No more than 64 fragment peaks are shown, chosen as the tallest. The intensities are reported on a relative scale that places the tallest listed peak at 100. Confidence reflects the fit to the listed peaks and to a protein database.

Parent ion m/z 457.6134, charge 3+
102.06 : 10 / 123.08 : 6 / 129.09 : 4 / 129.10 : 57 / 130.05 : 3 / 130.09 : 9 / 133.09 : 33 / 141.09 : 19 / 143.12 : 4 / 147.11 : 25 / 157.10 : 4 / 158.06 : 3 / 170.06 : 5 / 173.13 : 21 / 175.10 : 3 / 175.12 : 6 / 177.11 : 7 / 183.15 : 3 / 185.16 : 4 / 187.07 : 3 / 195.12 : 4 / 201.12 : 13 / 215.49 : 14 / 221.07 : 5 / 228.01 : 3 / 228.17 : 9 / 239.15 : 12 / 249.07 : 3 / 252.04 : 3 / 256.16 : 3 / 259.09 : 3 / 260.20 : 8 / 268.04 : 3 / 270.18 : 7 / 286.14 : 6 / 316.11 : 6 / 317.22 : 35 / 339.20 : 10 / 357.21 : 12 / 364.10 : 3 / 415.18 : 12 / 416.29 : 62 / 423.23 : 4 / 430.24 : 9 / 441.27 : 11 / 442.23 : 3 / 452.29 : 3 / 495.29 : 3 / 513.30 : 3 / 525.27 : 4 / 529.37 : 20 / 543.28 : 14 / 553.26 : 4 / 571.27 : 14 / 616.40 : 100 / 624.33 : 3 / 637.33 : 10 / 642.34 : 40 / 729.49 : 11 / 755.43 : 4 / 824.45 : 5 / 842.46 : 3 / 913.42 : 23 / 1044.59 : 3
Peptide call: VKVGEEISIVGIK - 99%
Molecular formula: C62H111N15O19
Mass error: +0.2 ppm
Matched intensity: 66%
Bonds covered: 10 of 12
Protein match: Elongation factor Tu (tuf, P74227)
Position in protein: 237-249
Neutral mass: 1369.818 Da
Order not fixed by the main ion series: V1-K2, G4-E5
Annotation:
mz,ion
147.11,y1
260.20,y2
317.22,y3
416.29,y4
529.37,y5
616.40,y6
729.49,y7
1044.59,y10
228.17,b2
513.30,b5
642.34,b6
755.43,b7
842.46,b8
129.10,y1-H2O
130.09,y1-NH3
495.29,b5-H2O
624.33,b6-H2O
824.45,b8-H2O
157.10,internal-VG
173.13,internal-IS-CO
187.07,internal-GE
201.12,internal-IS
259.09,internal-EE
270.18,internal-IVG
286.14,internal-VGE
316.11,internal-GEE
357.21,internal-SIVG
415.18,internal-VGEE
102.06,imm E

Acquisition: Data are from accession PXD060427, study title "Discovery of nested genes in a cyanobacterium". The sample material stems from Synechocystis sp. PCC 6803. Proteolytic enzyme: trypsin. Instrument of acquisition: Q Exactive HF. Fragment m/z values are singly charged equivalents where a charge could be assigned, and as recorded otherwise.